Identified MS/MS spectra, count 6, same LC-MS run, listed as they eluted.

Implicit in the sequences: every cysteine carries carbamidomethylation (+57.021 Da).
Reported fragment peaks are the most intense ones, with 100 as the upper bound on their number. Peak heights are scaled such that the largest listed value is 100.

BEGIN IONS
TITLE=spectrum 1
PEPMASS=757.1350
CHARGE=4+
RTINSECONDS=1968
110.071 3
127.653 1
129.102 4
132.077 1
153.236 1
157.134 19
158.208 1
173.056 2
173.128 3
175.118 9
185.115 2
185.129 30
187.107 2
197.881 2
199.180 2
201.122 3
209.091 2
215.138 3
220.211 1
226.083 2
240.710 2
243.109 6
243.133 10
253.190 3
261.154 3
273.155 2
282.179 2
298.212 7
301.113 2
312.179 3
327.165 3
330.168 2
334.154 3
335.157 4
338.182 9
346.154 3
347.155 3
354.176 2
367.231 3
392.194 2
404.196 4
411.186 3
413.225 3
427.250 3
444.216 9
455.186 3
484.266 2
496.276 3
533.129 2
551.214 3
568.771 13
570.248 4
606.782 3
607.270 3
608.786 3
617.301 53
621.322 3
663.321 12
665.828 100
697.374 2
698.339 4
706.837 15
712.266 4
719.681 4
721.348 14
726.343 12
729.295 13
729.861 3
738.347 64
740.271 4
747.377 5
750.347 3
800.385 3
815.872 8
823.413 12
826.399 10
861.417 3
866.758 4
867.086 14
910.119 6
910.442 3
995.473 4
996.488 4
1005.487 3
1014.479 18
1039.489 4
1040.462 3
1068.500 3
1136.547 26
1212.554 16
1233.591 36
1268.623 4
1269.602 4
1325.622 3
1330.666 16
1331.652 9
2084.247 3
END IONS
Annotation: {"175.12": "y1 +R", "312.18": "y2 +H", "413.23": "y3 +T", "484.27": "y4 +A", "621.32": "y5 +H", "823.41": "y7 +TT", "1039.49": "y9 +TD", "1136.55": "y10 +P", "568.77": "y10++", "1233.59": "y11 +P", "617.30": "y11++", "1330.67": "y12 +P", "665.83": "y12++", "444.22": "y12+++", "729.86": "y13++ +Q", "815.87": "y15++ +GD", "1014.48": "y19++", "866.76": "y24+++", "185.13": "b2 +AL", "298.21": "b3 +I", "427.25": "b4 +E", "608.79": "y11-NH3++", "721.35": "y13-NH3++", "1005.49": "y19-H2O++", "496.28": "b5-H2O", "157.13": "a2", "173.06": "internal GD", "173.13": "internal SL-CO", "201.12": "internal SL", "215.14": "internal IE-CO", "243.11": "internal NQ", "243.13": "internal IE", "301.11": "internal GDQ", "327.17": "internal PQT", "330.17": "internal IES", "411.19": "internal PPTD", "455.19": "internal DTTH", "570.25": "internal PQTAGD", "110.07": "immonium H", "867.09": "y24+++ iso1"}
Sequence: ALIESLNQKPQTAGDQPPPTDTTHATHR as its M+1 isotope
P(correct): 0.90

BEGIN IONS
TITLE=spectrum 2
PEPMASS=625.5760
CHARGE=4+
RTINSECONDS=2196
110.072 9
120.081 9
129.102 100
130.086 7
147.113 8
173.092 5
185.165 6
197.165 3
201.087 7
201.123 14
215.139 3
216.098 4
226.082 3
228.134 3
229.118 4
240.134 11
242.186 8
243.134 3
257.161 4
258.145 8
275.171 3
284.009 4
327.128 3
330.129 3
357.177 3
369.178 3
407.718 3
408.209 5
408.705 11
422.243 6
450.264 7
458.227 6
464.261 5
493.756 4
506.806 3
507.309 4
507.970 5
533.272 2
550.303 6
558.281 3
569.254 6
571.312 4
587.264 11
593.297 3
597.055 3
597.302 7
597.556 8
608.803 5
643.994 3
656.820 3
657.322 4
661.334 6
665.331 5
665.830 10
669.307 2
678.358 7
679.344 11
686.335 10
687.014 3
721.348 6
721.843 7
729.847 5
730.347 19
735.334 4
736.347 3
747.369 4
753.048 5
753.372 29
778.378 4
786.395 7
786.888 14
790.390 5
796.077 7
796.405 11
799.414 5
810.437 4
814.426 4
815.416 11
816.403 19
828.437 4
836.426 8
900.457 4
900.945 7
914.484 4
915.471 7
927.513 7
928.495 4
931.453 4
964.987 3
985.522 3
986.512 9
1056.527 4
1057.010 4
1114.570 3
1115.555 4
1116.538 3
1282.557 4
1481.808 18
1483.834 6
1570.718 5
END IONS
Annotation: {"147.11": "y1 +K", "275.17": "y2 +Q", "422.24": "y3 +F", "550.30": "y4 +Q", "679.34": "y5 +Q[Deamidated]", "816.40": "y6 +H", "408.71": "y6++", "915.47": "y7 +V", "986.51": "y8 +A", "493.76": "y8++", "1115.56": "y9 +E", "558.28": "y9++", "608.80": "y10++ +T", "665.83": "y11++ +N", "730.35": "y12++ +E", "786.89": "y13++ +I", "836.43": "y14++ +V", "900.95": "y15++ +E", "964.99": "y16++ +K", "753.37": "y19+++ +AEE", "796.08": "y20+++ +K", "597.30": "y20++++", "242.19": "b2 +IK", "571.31": "b5 +AEE", "828.44": "b7 +KE", "927.51": "b8 +V", "464.26": "b8++", "129.10": "y1-H2O", "130.09": "y1-NH3", "257.16": "y2-H2O", "258.15": "y2-NH3", "533.27": "y4-NH3", "656.82": "y11-H2O++", "657.32": "y11-NH3++", "721.35": "y12-H2O++", "721.84": "y12-NH3++", "778.38": "y13-NH3++", "810.44": "b7-H2O", "330.13": "internal AEE", "357.18": "internal IEN", "458.23": "internal KAEE", "110.07": "immonium H", "120.08": "immonium F", "597.56": "y20++++ iso1", "796.41": "y20+++ iso1"}
Sequence: IKAEEKEVIENTEAVHQ[Deamidated]QFQK
P(correct): 0.90
Alternatives: IKAEEKEVIENTEAVHQQ[Deamidated]FQK 0.10
Error: +3.8 ppm

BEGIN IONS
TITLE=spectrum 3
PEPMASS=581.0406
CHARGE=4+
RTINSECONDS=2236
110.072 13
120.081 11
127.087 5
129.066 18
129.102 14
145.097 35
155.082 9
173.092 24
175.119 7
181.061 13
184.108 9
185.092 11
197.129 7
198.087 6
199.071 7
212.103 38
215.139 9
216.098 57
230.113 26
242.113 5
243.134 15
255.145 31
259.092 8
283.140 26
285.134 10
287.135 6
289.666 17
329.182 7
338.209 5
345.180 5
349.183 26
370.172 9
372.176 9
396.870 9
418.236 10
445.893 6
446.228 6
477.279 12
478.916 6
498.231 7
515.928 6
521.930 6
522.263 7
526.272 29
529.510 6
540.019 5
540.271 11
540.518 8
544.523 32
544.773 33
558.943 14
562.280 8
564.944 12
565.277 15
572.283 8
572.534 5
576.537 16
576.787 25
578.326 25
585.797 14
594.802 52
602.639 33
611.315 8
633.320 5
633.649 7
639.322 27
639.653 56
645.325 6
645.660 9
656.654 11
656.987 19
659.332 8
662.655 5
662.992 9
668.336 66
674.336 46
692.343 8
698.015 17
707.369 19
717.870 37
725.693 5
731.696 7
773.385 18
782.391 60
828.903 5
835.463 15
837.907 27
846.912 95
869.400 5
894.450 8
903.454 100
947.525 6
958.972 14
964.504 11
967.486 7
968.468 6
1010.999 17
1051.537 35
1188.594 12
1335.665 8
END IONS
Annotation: {"175.12": "y1 +R", "349.18": "y3 +SS", "477.28": "y4 +K", "578.33": "y5 +T", "289.67": "y5++", "707.37": "y6 +E", "835.46": "y7 +K", "418.24": "y7++", "964.50": "y8 +E", "1051.54": "y9 +S", "526.27": "y9++", "1188.59": "y10 +H", "594.80": "y10++", "396.87": "y10+++", "1335.67": "y11 +F", "668.34": "y11++", "445.89": "y11+++", "717.87": "y12++ +V", "478.92": "y12+++", "782.39": "y13++ +E", "521.93": "y13+++", "846.91": "y14++ +E", "564.94": "y14+++", "903.45": "y15++ +L", "602.64": "y15+++", "967.49": "y16++ +Q", "645.33": "y16+++", "1011.00": "y17++ +S", "674.34": "y17+++", "698.02": "y18+++ +A", "731.70": "y19+++ +T", "129.07": "b2 +GA", "230.11": "b3 +T", "345.18": "y6-H2O++", "585.80": "y10-H2O++", "659.33": "y11-H2O++", "773.39": "y13-H2O++", "837.91": "y14-H2O++", "894.45": "y15-H2O++", "958.97": "y16-NH3++", "212.10": "b3-H2O", "283.14": "b4-H2O", "370.17": "b5-H2O", "498.23": "b6-H2O", "611.32": "b7-H2O", "869.40": "b9-H2O", "968.47": "b10-H2O", "576.54": "p-H2O++++", "576.79": "p-NH3++++", "145.10": "internal AT-CO", "155.08": "internal AT-H2O", "173.09": "internal AT", "198.09": "internal SQ-H2O", "215.14": "internal LE-CO", "216.10": "internal SQ", "243.13": "internal LE", "259.09": "internal EE", "285.13": "internal FH", "287.14": "internal ASQ", "329.18": "internal SQL", "372.18": "internal LEE", "446.23": "internal ETKS", "110.07": "immonium H", "120.08": "immonium F", "522.26": "y13+++ iso1", "565.28": "y14+++ iso1", "645.66": "y16+++ iso1"}
Sequence: GATASQLEEVFHSEKETKSSR
P(correct): 0.99
Error: +1.6 ppm

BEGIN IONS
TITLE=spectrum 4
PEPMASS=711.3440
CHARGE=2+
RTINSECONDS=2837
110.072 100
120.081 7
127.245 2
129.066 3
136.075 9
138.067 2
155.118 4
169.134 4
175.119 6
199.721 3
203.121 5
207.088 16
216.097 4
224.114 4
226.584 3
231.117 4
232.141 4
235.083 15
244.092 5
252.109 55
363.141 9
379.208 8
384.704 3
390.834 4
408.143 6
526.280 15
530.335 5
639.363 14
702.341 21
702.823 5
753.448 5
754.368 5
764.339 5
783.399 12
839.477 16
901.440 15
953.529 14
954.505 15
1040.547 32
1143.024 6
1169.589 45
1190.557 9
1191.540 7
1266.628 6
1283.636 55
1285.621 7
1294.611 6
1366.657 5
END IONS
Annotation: {"175.12": "y1 +R", "232.14": "y2 +G", "379.21": "y3 +F", "526.28": "y4 +F", "639.36": "y5 +L", "839.48": "y7 +SI", "953.53": "y8 +N", "1040.55": "y9 +S", "1169.59": "y10 +E", "1283.64": "y11 +N", "252.11": "b2 +HN", "1266.63": "y11-NH3", "235.08": "b2-NH3", "363.14": "b3-H2O", "764.34": "b7-H2O", "224.11": "a2", "702.34": "p-NH3++", "216.10": "internal NE-CO", "244.09": "internal NE", "110.07": "immonium H", "120.08": "immonium F"}
Sequence: HNESNSILFFGR as its M+1 isotope
P(correct): 0.90

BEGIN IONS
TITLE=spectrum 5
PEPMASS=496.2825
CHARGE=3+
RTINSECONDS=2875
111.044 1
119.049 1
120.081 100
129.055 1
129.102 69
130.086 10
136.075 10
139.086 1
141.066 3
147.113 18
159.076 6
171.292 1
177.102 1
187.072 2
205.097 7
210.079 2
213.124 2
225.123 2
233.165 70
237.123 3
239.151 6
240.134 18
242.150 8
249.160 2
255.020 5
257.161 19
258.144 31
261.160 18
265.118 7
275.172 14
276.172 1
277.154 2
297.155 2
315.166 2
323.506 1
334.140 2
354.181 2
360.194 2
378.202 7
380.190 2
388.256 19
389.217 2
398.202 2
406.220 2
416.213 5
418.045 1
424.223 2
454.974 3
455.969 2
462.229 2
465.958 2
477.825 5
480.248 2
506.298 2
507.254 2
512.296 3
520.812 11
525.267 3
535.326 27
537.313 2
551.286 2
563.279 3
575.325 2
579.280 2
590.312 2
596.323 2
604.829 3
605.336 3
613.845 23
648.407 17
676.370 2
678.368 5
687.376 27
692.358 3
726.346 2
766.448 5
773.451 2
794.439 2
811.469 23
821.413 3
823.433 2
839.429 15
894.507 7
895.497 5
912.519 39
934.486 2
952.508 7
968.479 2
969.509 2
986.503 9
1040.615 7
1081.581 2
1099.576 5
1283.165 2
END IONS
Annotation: {"147.11": "y1 +K", "275.17": "y2 +Q", "388.26": "y3 +L", "535.33": "y4 +F", "648.41": "y5 +L", "811.47": "y6 +Y", "912.52": "y7 +T", "1040.62": "y8 +K", "520.81": "y8++", "613.85": "y10++ +GE", "687.38": "y11++ +F", "261.16": "b2 +LF", "575.33": "b5 +GEK", "676.37": "b6 +T", "839.43": "b7 +Y", "952.51": "b8 +L", "1099.58": "b9 +F", "129.10": "y1-H2O", "130.09": "y1-NH3", "257.16": "y2-H2O", "258.14": "y2-NH3", "794.44": "y6-NH3", "894.51": "y7-H2O", "895.50": "y7-NH3", "512.30": "y8-NH3++", "604.83": "y10-H2O++", "605.34": "y10-NH3++", "678.37": "y11-H2O++", "821.41": "b7-H2O", "1081.58": "b9-H2O", "233.17": "a2", "159.08": "internal GE-CO", "177.10": "internal FG-CO", "187.07": "internal GE", "205.10": "internal FG", "237.12": "internal TY-CO", "242.15": "internal LQ", "249.16": "internal YL-CO", "265.12": "internal TY", "277.15": "internal YL", "297.16": "internal GEK-H2O", "315.17": "internal GEK", "334.14": "internal FGE", "360.19": "internal TYL-H2O", "378.20": "internal TYL", "389.22": "internal FLQ", "416.21": "internal GEKT", "424.22": "internal YLF", "506.30": "internal KTYL", "525.27": "internal TYLF", "120.08": "immonium F", "136.08": "immonium Y"}
Sequence: LFGEKTYLFLQK
P(correct): 0.99
Error: +1.7 ppm

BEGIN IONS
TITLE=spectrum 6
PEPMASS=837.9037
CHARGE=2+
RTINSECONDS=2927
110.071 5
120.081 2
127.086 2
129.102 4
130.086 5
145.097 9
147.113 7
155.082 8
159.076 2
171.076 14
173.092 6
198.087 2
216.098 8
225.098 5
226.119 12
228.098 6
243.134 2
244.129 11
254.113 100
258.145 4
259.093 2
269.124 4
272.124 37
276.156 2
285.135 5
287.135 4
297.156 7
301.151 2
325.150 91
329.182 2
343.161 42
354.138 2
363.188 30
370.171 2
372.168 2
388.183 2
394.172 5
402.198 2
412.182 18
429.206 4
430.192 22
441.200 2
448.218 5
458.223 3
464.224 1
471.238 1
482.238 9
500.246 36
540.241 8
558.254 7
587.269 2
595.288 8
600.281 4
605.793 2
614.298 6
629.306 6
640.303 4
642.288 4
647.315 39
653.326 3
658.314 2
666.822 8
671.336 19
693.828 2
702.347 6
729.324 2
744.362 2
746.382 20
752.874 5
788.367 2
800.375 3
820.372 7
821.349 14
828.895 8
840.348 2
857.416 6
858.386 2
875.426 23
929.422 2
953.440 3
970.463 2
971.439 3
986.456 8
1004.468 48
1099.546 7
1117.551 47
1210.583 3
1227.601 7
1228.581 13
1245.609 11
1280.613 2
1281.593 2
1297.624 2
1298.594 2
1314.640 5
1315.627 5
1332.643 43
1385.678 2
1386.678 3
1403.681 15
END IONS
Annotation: {"147.11": "y1 +K", "276.16": "y2 +E", "363.19": "y3 +S", "500.25": "y4 +H", "647.32": "y5 +F", "746.38": "y6 +V", "875.43": "y7 +E", "1004.47": "y8 +E", "1117.55": "y9 +L", "1245.61": "y10 +Q", "1332.64": "y11 +S", "666.82": "y11++", "1403.68": "y12 +A", "702.35": "y12++", "752.87": "y13++ +T", "171.08": "b2 +[Acetyl]-GA", "272.12": "b3 +T", "343.16": "b4 +A", "430.19": "b5 +S", "558.25": "b6 +Q", "671.34": "b7 +L", "800.38": "b8 +E", "929.42": "b9 +E", "129.10": "y1-H2O", "130.09": "y1-NH3", "258.15": "y2-H2O", "482.24": "y4-H2O", "629.31": "y5-H2O", "857.42": "y7-H2O", "429.21": "y7-H2O++", "986.46": "y8-H2O", "1099.55": "y9-H2O", "1227.60": "y10-H2O", "1228.58": "y10-NH3", "614.30": "y10-H2O++", "1314.64": "y11-H2O", "1315.63": "y11-NH3", "658.31": "y11-NH3++", "1385.68": "y12-H2O", "693.83": "y12-NH3++", "254.11": "b3-H2O", "325.15": "b4-H2O", "412.18": "b5-H2O", "540.24": "b6-H2O", "653.33": "b7-H2O", "244.13": "a3", "402.20": "a5", "828.90": "p-H2O++", "145.10": "internal AT-CO", "155.08": "internal AT-H2O", "159.08": "internal AS", "173.09": "internal AT", "198.09": "internal SQ-H2O", "216.10": "internal SQ", "225.10": "internal HS", "243.13": "internal LE", "259.09": "internal EE", "269.12": "internal ASQ-H2O", "285.14": "internal FH", "287.14": "internal ASQ", "329.18": "internal SQL", "354.14": "internal HSE", "372.17": "internal FHS", "388.18": "internal TASQ", "458.22": "internal SQLE", "471.24": "internal VFHS", "110.07": "immonium H", "120.08": "immonium F"}
Sequence: [Acetyl]-GATASQLEEVFHSEK
P(correct): 0.99
Error: +1.9 ppm

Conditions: Taxon: Homo sapiens. Digestion of the proteins employed trypsin. These are HCD spectra.